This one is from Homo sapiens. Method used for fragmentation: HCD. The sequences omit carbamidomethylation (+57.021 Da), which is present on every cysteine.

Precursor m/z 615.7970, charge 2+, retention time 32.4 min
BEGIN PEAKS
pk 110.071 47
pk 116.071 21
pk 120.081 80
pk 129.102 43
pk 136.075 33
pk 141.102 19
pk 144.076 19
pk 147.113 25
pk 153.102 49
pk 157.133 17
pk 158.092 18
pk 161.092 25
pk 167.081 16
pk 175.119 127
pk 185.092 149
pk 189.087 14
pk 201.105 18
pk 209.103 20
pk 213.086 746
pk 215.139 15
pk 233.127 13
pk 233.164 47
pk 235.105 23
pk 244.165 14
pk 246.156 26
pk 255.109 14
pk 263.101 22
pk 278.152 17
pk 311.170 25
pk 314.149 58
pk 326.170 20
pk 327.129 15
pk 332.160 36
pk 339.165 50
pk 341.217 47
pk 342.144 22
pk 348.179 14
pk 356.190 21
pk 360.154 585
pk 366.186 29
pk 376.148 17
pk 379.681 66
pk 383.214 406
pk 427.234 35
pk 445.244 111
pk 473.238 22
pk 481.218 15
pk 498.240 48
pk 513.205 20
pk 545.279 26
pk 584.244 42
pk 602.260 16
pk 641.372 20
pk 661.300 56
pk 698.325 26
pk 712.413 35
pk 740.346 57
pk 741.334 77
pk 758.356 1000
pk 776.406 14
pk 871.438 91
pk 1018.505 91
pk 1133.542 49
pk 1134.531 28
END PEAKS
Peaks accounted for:
mz,ion
175.119,y1
246.156,y2
383.214,y3
498.240,y4
661.300,y5
758.356,y6
379.681,y6 2+
871.438,y7
1018.505,y8
1133.542,y9
213.086,b2
360.154,b3
473.238,b4
158.092,y1-NH3
366.186,y3-NH3
481.218,y4-NH3
740.346,y6-H2O
741.334,y6-NH3
342.144,b3-H2O
185.092,a2
332.160,a3
445.244,a4
209.103,int. HA
235.105,int. DF-CO
263.101,int. DF
376.148,int. PYD
513.205,int. PYDH
584.244,int. PYDHA
110.071,imm(H)
120.081,imm(F)
136.075,imm(Y)
Best match: PDFLPYDHAR
P(correct): 0.99
Modified residues: none
Formula: C57H79N15O16
Share of listed intensity explained: 83%
Bonds covered: 9 of 9
Protein match: Receptor-type tyrosine-protein phosphatase-like N (PTPRN, Q16849)
Observed mass: 1229.579 Da
Residues the ladder does not order: none